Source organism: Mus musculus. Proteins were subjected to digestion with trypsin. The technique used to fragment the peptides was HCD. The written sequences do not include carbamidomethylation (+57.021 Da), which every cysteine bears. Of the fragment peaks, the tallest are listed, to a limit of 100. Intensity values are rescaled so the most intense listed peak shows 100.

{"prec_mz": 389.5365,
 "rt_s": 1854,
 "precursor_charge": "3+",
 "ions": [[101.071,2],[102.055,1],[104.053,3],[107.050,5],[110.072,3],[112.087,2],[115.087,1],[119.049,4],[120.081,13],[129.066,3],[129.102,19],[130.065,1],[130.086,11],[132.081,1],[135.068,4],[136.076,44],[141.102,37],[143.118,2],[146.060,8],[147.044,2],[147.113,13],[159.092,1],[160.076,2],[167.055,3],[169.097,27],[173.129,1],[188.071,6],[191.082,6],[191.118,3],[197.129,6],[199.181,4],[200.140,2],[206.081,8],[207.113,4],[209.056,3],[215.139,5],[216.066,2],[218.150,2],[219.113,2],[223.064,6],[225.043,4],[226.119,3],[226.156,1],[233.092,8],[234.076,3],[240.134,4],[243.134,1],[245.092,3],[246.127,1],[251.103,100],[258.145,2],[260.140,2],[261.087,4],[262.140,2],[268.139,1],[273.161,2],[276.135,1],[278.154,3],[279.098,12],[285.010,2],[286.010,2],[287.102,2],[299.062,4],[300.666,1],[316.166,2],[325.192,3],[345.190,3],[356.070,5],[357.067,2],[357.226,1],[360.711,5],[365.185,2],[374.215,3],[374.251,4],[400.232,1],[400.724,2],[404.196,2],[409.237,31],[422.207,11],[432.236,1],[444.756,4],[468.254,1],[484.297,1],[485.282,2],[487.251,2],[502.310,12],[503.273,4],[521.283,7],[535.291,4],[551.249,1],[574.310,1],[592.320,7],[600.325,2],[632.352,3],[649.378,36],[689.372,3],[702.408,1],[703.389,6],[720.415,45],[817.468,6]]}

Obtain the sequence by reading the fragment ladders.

Converting the precursor at m/z 389.5365 (3+) to neutral mass gives 1165.588 Da.

Reading from the C-terminal end, the y series starts at water plus a proton (19.018):
y1 147.113: +128.095 = K
y2 218.150: +71.037 = A
y3 374.251: +156.101 = R
y4 502.310: +128.059 = Q
y5 649.378: +147.068 = F
y6 720.415: +71.037 = A
y7 817.468: +97.053 = P
What is left from the last y ion to MH+: 349.13 = possibly W + Y (order not shown)

That gives [349.13]PAFQRAK; these steps do not settle the rest.

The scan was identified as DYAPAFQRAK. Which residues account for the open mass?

349.13 Da is DYA, whose residues add up to 349.127.
Whole peptide: calculated 1165.588 Da, measured 1165.588.

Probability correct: 0.99
Explained peaks:
| m/z | ion |
|---|---|
| 101.071 | immonium Q |
| 112.087 | immonium R-NH3 |
| 120.081 | immonium F |
| 129.102 | y1-H2O |
| 130.086 | y1-NH3 |
| 136.076 | immonium Y |
| 141.102 | int AP-CO |
| 147.113 | y1 |
| 169.097 | int AP |
| 191.118 | int AF-CO |
| 200.140 | y2-H2O |
| 218.150 | y2 |
| 219.113 | int AF |
| 240.134 | int APA |
| 251.103 | a2 |
| 261.087 | b2-H2O |
| 273.161 | y7(3+) |
| 276.135 | int FQ |
| 279.098 | b2 |
| 316.166 | int PAF |
| 325.192 | y5(2+) |
| 357.226 | y3-NH3 |
| 360.711 | y6(2+) |
| 374.251 | y3 |
| 400.724 | y7-NH3(2+) |
| 409.237 | y7(2+) |
| 432.236 | int FQR |
| 444.756 | y8(2+) |
| 484.297 | y4-H2O |
| 485.282 | y4-NH3 |
| 502.310 | y4 |
| 503.273 | int AFQR |
| 600.325 | int PAFQR |
| 632.352 | y5-NH3 |
| 649.378 | y5 |
| 703.389 | y6-NH3 |
| 720.415 | y6 |
| 817.468 | y7 |